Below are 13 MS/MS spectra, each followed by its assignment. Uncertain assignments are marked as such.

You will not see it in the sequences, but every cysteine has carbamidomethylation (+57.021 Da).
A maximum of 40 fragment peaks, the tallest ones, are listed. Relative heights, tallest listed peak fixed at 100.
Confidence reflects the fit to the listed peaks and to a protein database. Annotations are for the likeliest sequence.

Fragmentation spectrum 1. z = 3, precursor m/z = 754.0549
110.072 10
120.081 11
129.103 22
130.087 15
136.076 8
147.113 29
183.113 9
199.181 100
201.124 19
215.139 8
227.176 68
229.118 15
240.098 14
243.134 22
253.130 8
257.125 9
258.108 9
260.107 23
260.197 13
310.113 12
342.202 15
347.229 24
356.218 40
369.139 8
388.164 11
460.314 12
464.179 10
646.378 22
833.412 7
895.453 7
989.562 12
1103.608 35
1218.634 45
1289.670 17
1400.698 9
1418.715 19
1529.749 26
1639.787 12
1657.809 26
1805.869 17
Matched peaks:
147.113: y(1)
260.197: y(2)
347.229: y(3)
460.314: y(4)
646.378: y(6)
989.562: y(9)
1103.608: y(10)
1218.634: y(11)
1289.670: y(12)
1418.715: y(13)
1805.869: y(16)
227.176: b(2)
356.218: b(3)
129.103: y(1)-H2O
130.087: y(1)-NH3
1400.698: y(13)-H2O
1529.749: y(14)-NH3
1657.809: y(15)-NH3
199.181: a(2)
183.113: int(IS-H2O)
201.124: int(IS)
215.139: int(LE-CO)
229.118: int(EV)
240.098: int(QE-H2O)
243.134: int(LE)
257.125: int(QQ)
258.108: int(QE)
260.107: int(MQ)
342.202: int(LEV)
388.164: int(MQQ)
Leading candidate: ILEVMQQEAN(deam)NTNKGEISLK
Match confidence: 0.95
Alternative assignments: none in contention
Chemical formula: C95H162N26O35S; Bonds covered: 13 of 19; Precursor neutral mass: 2259.143 Da; Residues whose order the peaks leave open: M5-Q7, T12-K14, G15-E16

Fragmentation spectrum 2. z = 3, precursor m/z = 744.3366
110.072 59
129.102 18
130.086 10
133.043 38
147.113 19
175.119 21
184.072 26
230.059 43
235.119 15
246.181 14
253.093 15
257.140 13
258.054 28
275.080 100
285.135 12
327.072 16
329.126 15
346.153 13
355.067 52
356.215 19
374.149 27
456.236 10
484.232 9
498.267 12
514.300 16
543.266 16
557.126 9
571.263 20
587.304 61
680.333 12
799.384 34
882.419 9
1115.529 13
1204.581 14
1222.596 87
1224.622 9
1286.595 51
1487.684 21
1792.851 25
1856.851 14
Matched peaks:
175.119: y(1)
587.304: y(4)
799.384: y(6)
1286.595: y(11)
1856.851: y(17)
275.080: b(2)
374.149: b(3)
882.419: y(7)-CH4SO
1222.596: y(11)-CH4SO
1792.851: y(17)-CH4SO
258.054: b(2)-NH3
133.043: a(1)
346.153: a(3)
235.119: int(HP)
253.093: int(DH)
257.140: int(FH-CO)
285.135: int(FH)
110.072: imm H
Leading candidate: CNVSGAAFHPTAAM(ox)PDHFQR picked at isotope +1
Match confidence: 0.90
Alternative assignments: none in contention
Chemical formula: C95H140N30O29S2; Bonds covered: 6 of 19; Precursor neutral mass: 2229.988 Da (M+1 peak); Residues whose order the peaks leave open: C1-N2, S4-H9, P10-M14, P15-D16, H17-Q19

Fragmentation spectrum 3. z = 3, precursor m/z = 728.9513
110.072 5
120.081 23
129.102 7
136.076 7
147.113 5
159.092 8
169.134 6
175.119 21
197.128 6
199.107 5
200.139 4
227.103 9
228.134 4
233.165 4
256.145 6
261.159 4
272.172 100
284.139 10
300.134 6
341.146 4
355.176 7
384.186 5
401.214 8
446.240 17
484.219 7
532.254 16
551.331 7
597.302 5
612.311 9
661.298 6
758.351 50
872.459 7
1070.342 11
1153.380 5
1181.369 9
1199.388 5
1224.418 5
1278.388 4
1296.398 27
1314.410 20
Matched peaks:
175.119: y(1)
401.214: y(3)
532.254: y(4)
661.298: y(5)
758.351: y(6)
1070.342: b(9)
1199.388: b(10)
1314.410: b(11)
384.186: y(3)-NH3
1181.369: b(10)-H2O
1296.398: b(11)-H2O
199.107: int(PE-CO)
227.103: int(PE)
120.081: imm F
136.076: imm Y
Leading candidate: EDGSFYEFGEDIPEMPER with a calcium ion in place of two protons (+37.947 Da); the site is not settled
Match confidence: 0.40
Alternative assignments: none of these [0.60]
Precursor neutral mass: 2183.832 Da

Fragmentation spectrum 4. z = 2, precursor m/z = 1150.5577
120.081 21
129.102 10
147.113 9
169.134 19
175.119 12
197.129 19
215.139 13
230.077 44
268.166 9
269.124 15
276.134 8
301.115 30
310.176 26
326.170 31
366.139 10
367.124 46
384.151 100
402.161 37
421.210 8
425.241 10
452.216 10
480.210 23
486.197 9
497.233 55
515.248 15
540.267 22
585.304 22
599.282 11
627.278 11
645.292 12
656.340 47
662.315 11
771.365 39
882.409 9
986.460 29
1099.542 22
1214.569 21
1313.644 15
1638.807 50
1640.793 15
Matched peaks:
147.113: y(1)
310.176: y(2)
585.304: y(4)
656.340: y(5)
771.365: y(6)
986.460: y(8)
1099.542: y(9)
1214.569: y(10)
1313.644: y(11)
1638.807: y(14)
230.077: b(2)
301.115: b(3)
402.161: b(4)
515.248: b(5)
662.315: b(6)
129.102: y(1)-H2O
421.210: y(3)-NH3
384.151: b(4)-H2O
497.233: b(5)-H2O
645.292: b(6)-NH3
169.134: int(PV-CO)
197.129: int(PV)
215.139: int(TL)
276.134: int(FQ)
326.170: int(PVE)
425.241: int(PVEV)
540.267: int(PVEVD)
120.081: imm F
Leading candidate: DNATLFPVEVDLSQN(deam)AFQYK
Match confidence: 0.99
Alternative assignments: none in contention
Chemical formula: C104H154N24O35; Bonds covered: 14 of 19; Precursor neutral mass: 2299.101 Da; Residues whose order the peaks leave open: D1-N2, P7-E9, S13-Q14, F17-Q18

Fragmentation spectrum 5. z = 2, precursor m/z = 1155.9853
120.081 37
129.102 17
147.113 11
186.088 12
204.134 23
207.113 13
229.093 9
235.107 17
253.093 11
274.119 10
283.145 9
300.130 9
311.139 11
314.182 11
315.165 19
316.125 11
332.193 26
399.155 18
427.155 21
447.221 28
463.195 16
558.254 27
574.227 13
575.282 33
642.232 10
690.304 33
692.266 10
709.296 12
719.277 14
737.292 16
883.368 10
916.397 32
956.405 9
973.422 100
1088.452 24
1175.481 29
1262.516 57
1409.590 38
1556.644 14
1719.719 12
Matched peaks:
147.113: y(1)
204.134: y(2)
332.193: y(3)
447.221: y(4)
575.282: y(5)
690.304: y(6)
916.397: y(8)
973.422: y(9)
1088.452: y(10)
1175.481: y(11)
1262.516: y(12)
1409.590: y(13)
1556.644: y(14)
1719.719: y(15)
235.107: b(2)
463.195: b(5)
129.102: y(1)-H2O
314.182: y(3)-H2O
315.165: y(3)-NH3
558.254: y(5)-NH3
956.405: y(9)-NH3
274.119: b(3)-H2O
574.227: b(6)-NH3
737.292: b(7)-NH3
883.368: b(8)-H2O
207.113: a(2)
186.088: int(GQ)
229.093: int(GNG)
283.145: int(YF-CO)
300.130: int(NGQ)
311.139: int(YF)
316.125: int(SGNG)
120.081: imm F
Leading candidate: FSGNGQYFFSSDGPEDQDQGK picked at isotope +1
Match confidence: 0.99
Alternative assignments: none in contention
Chemical formula: C100H136N26O38; Bonds covered: 16 of 20; Precursor neutral mass: 2309.956 Da (M+1 peak); Residues whose order the peaks leave open: F1-S2, G3-G5, P14-E15

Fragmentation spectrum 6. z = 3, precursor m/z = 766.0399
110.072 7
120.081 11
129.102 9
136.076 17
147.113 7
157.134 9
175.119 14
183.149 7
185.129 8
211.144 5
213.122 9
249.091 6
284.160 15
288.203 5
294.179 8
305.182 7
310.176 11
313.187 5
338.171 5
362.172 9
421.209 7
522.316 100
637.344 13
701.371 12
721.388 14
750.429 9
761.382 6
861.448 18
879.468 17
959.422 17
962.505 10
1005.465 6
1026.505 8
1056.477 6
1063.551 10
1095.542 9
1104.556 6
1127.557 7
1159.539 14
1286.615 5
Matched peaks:
175.119: y(1)
288.203: y(2)
522.316: y(4)
637.344: y(5)
750.429: y(6)
879.468: y(7)
1026.505: y(8)
1127.557: y(9)
959.422: b(9)
1056.477: b(10)
962.505: y(8)-CH4SO
1063.551: y(9)-CH4SO
861.448: b(9)-H3PO4
183.149: int(PL-CO)
211.144: int(PL)
249.091: int(TM(ox))
110.072: imm H
Leading candidate: APES(ph)PKPTAPLTM(ox)EIDPHLR
Match confidence: 0.80
Alternative assignments: APESPKPT(ph)APLTM(ox)EIDPHLR [0.05]
Precursor neutral mass: 2295.098 Da

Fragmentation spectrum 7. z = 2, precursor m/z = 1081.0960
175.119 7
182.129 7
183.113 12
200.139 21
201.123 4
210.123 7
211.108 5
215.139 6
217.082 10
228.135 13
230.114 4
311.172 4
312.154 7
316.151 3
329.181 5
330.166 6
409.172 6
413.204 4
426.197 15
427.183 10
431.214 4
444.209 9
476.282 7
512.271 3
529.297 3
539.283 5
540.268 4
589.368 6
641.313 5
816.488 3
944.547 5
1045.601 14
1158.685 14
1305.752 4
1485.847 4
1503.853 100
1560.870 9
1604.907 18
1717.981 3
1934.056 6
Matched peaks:
175.119: y(1)
476.282: y(4)
589.368: y(5)
816.488: y(7)
944.547: y(8)
1045.601: y(9)
1158.685: y(10)
1305.752: y(11)
1503.853: y(13)
1604.907: y(14)
1717.981: y(15)
1934.056: y(17)
228.135: b(2)
329.181: b(3)
444.209: b(4)
1485.847: y(13)-H2O
210.123: b(2)-H2O
211.108: b(2)-NH3
311.172: b(3)-H2O
312.154: b(3)-NH3
426.197: b(4)-H2O
427.183: b(4)-NH3
539.283: b(5)-H2O
540.268: b(5)-NH3
641.313: b(6)-NH3
200.139: a(2)
183.113: int(VT-H2O)
201.123: int(VT)
215.139: int(IT)
217.082: int(TD)
230.114: int(TQ)
316.151: int(VTD)
330.166: int(TDI)
431.214: int(TDIT)
Leading candidate: QVTDITPTFLTQQVISTLR
Match confidence: 0.99
Alternative assignments: none in contention
Chemical formula: C96H161N25O31; Bonds covered: 13 of 18; Precursor neutral mass: 2160.177 Da; Residues whose order the peaks leave open: Q1-V2, P7-T8, Q13-V14, S16-L18

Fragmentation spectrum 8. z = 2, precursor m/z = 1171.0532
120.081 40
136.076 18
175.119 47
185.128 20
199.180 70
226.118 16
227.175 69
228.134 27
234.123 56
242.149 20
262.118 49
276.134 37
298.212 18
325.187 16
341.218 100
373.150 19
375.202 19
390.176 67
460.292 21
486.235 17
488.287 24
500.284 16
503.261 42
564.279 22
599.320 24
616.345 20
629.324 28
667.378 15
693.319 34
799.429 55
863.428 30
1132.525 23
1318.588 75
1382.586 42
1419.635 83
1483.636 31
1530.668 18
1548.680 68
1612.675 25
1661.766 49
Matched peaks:
175.119: y(1)
564.279: y(4)
693.319: y(5)
863.428: y(7)
1382.586: y(11)
1483.636: y(12)
1612.675: y(13)
227.175: b(2)
341.218: b(3)
488.287: b(4)
616.345: b(5)
500.284: y(4)-CH4SO
629.324: y(5)-CH4SO
799.429: y(7)-CH4SO
1132.525: y(9)-CH4SO
1318.588: y(11)-CH4SO
1419.635: y(12)-CH4SO
1548.680: y(13)-CH4SO
1661.766: y(14)-CH4SO
599.320: b(5)-NH3
199.180: a(2)
460.292: a(4)
375.202: int(INF)
390.176: int(NFQ)
503.261: int(INFQ)
120.081: imm F
Leading candidate: LINFQLETGEW(diox)DAVEEM(ox)LR
Match confidence: 0.85
Alternative assignments: none of these [0.15]
Chemical formula: C102H157N25O36S; Bonds covered: 11 of 18; Precursor neutral mass: 2340.092 Da; Residues whose order the peaks leave open: G9-D12, A13-V14, E16-L18

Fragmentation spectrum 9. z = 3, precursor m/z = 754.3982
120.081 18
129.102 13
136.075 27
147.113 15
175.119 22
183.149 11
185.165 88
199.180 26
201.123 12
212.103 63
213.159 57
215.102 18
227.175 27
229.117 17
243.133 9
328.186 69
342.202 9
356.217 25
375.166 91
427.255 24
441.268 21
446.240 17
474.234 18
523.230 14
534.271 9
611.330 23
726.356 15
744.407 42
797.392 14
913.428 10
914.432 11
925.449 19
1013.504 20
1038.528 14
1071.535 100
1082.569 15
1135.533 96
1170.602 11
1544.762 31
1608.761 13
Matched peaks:
175.119: y(1)
1135.533: y(8)
1608.761: y(12)
213.159: b(2)
427.255: b(4)
523.230: y(3)-NH3
1071.535: y(8)-CH4SO
1170.602: y(9)-CH4SO
1544.762: y(12)-CH4SO
185.165: a(2)
328.186: int(IVD)
342.202: int(DLI)
375.166: int(PNY)
441.268: int(IVDL)
474.234: int(PNYV)
120.081: imm F
136.075: imm Y
Leading candidate: VIVDLIPNYVPLTHM(ox)W(diox)FR
Match confidence: 0.35
Alternative assignments: none of these [0.65]
Precursor neutral mass: 2260.173 Da

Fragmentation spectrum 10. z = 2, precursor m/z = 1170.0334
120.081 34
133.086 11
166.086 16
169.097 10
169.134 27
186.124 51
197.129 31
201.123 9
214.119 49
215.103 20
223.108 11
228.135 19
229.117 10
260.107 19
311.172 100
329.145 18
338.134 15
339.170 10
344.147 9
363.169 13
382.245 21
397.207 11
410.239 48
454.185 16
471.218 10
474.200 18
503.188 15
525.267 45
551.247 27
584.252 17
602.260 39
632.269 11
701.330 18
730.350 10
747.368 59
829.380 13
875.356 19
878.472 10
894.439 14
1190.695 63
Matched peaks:
166.086: y(1)
223.108: y(2)
338.134: y(3)
551.247: y(5)
747.368: y(7)
894.439: y(8)
215.103: b(2)
474.200: b(4)
602.260: b(6)
701.330: b(7)
829.380: b(8)
584.252: b(6)-H2O
228.135: int(GAV)
311.172: int(PVN)
329.145: int(NVD)
363.169: int(TNF)
410.239: int(PVNV)
471.218: int(VQDQ)
525.267: int(PVNVD)
120.081: imm F
Leading candidate: VDMQGAVQDQGTTNFPVNVDGF
Match confidence: 0.99
Alternative assignments: none in contention
Chemical formula: C100H151N27O36S; Bonds covered: 11 of 21; Precursor neutral mass: 2338.052 Da; Residues whose order the peaks leave open: V1-D2, M3-Q4, G5-A6, D9-N14, P16-V17, N18-V19

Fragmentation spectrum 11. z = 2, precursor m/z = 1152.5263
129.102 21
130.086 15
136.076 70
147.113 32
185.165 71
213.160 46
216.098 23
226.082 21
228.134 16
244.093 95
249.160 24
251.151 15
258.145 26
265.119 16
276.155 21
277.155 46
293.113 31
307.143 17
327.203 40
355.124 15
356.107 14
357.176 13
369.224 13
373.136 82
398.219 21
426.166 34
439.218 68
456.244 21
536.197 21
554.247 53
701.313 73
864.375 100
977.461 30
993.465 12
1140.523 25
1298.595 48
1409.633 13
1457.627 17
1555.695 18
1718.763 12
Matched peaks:
147.113: y(1)
276.155: y(2)
439.218: y(3)
554.247: y(4)
701.313: y(5)
864.375: y(6)
977.461: y(7)
1140.523: y(8)
1298.595: y(10)
1555.695: y(12)
1718.763: y(13)
213.160: b(2)
327.203: b(3)
456.244: b(4)
129.102: y(1)-H2O
130.086: y(1)-NH3
258.145: y(2)-H2O
1409.633: y(11)-NH3
185.165: a(2)
216.098: int(NE-CO)
226.082: int(NE-H2O)
228.134: int(IN)
244.093: int(NE)
249.160: int(YI-CO)
265.119: int(TY)
277.155: int(YI)
293.113: int(EY)
355.124: int(NEE-H2O)
357.176: int(INE)
373.136: int(NEE)
426.166: int(YFD)
536.197: int(NEEY)
136.076: imm Y
Leading candidate: VINEEYEQGTYIYFDYEK picked at isotope +1
Match confidence: 0.90
Alternative assignments: none in contention
Chemical formula: C107H147N21O36; Bonds covered: 14 of 17; Precursor neutral mass: 2303.038 Da (M+1 peak); Residues whose order the peaks leave open: V1-I2, E7-Q8, G9-T10

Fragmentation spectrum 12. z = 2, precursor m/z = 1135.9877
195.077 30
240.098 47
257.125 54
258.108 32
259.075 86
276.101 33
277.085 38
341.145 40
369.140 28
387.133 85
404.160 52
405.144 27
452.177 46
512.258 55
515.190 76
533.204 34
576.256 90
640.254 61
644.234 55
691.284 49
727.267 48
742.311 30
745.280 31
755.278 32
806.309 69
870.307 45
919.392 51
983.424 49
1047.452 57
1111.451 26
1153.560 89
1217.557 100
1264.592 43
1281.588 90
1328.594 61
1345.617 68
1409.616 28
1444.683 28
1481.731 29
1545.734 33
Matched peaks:
640.254: y(6)
755.278: y(7)
870.307: y(8)
1111.451: y(10)
1409.616: y(13)
277.085: b(2)
405.144: b(3)
533.204: b(4)
259.075: b(2)-H2O
341.145: b(3)-CH4SO
387.133: b(3)-H2O
515.190: b(4)-H2O
644.234: b(5)-H2O
745.280: b(6)-H2O
404.160: int(M(ox)QQ)
Leading candidate: EM(ox)QQETVQGLQIDDGGGM(diox)MR
Match confidence: 0.20
Alternative assignments: EM(ox)QQETVQGLQIDDGGGMM(diox)R [0.20]; none of these [0.60]
Precursor neutral mass: 2269.961 Da

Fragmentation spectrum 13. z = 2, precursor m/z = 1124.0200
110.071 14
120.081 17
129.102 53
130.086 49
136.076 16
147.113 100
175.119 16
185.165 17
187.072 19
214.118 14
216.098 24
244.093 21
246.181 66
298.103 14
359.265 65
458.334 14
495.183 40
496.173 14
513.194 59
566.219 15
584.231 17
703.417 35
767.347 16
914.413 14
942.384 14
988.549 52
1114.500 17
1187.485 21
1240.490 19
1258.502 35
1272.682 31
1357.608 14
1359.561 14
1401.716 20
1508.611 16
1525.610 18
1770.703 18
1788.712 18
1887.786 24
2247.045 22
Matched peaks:
147.113: y(1)
246.181: y(2)
359.265: y(3)
458.334: y(4)
703.417: y(6)
988.549: y(9)
1272.682: y(11)
1401.716: y(12)
187.072: b(2)
1258.502: b(11)
1788.712: b(16)
1887.786: b(17)
129.102: y(1)-H2O
130.086: y(1)-NH3
298.103: b(3)-H2O
513.194: b(5)-H2O
584.231: b(6)-H2O
1240.490: b(11)-H2O
1525.610: b(14)-H2O
1770.703: b(16)-H2O
214.118: int(NV)
216.098: int(NT)
244.093: int(EN)
110.071: imm H
120.081: imm F
Leading candidate: EGENTADQEFHGLDMNVLVK picked at isotope +1
Match confidence: 0.90
Alternative assignments: none in contention
Chemical formula: C95H148N26O35S; Bonds covered: 9 of 19; Precursor neutral mass: 2246.025 Da (M+1 peak); Residues whose order the peaks leave open: E1-G2, E3-Q8, F10-H11, G12-D14, M15-N16

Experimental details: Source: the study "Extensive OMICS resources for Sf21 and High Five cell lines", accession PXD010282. Organisms in this study: Spodoptera frugiperda and Trichoplusia ni. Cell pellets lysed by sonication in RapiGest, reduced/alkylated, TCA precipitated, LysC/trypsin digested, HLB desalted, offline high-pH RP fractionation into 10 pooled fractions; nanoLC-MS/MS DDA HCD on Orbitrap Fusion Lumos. The proteins had been digested by trypsin. Fragment m/z values are singly charged equivalents where a charge could be assigned, and as recorded otherwise.